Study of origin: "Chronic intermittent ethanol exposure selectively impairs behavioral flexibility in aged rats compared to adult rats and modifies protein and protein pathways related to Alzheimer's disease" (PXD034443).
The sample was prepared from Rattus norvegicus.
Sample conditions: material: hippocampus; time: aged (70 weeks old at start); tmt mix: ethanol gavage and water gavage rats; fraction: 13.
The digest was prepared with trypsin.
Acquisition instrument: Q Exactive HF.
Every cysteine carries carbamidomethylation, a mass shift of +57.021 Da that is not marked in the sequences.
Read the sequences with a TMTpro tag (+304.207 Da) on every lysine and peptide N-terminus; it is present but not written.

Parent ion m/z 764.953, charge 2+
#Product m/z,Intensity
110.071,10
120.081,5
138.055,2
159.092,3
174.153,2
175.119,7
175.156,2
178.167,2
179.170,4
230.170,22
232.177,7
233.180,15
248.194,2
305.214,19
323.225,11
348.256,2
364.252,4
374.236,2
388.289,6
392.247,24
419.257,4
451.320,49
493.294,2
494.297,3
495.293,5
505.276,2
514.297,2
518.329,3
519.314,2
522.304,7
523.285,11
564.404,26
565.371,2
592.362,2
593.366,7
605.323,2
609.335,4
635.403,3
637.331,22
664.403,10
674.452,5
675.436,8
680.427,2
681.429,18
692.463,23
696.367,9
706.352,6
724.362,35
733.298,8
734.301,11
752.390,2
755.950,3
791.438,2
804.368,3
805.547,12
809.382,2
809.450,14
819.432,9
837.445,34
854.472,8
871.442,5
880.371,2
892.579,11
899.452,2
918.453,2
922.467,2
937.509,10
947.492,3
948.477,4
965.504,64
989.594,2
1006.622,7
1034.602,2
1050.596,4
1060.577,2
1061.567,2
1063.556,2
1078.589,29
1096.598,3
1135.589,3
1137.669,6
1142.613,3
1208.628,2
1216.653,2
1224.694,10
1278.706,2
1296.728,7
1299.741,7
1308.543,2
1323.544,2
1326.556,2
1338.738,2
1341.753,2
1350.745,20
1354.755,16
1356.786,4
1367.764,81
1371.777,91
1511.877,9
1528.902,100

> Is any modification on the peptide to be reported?
None to report.

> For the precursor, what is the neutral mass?
By the relation M = (m/z − 1.00728) × 2, M is 1527.891 Da.

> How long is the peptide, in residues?
8 residues in total.

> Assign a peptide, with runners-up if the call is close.
SMNSLQIK - confident, 99%

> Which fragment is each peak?
1528.902 -> p+, 965.504 -> b6+, 451.320 -> y1+, 724.362 -> b4+, 837.445 -> b5+, 1078.589 -> b7+, 564.404 -> y2+, 392.247 -> b1+, 692.463 -> y3+, 637.331 -> b3+, 305.214 -> cleaved tag, 809.450 -> a5+, 805.547 -> y4+, 523.285 -> b2+, 892.579 -> y5+, 937.509 -> a6+, 696.367 -> a4+, 819.432 -> b5-H2O+, 675.436 -> y3-NH3+, 1006.622 -> y6+, 1137.669 -> y7+, 706.352 -> b4-H2O+, 495.293 -> a2+, 674.452 -> y3-H2O+, 609.335 -> a3+, 364.252 -> a1+, 1050.596 -> a7+, 948.477 -> b6-NH3+, 755.950 -> p-H2O++, 947.492 -> b6-H2O+, 505.276 -> b2-H2O+, 1061.567 -> b7-NH3+, 989.594 -> y6-NH3+, 1060.577 -> b7-H2O+

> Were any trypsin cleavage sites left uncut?
No site was missed.

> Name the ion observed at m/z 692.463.
Peak m/z 692.463 -> y3+: the last 3 residues (QIK), charge 1+.

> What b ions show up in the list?
b1, b2, b3, b4, b5, b6 and b7.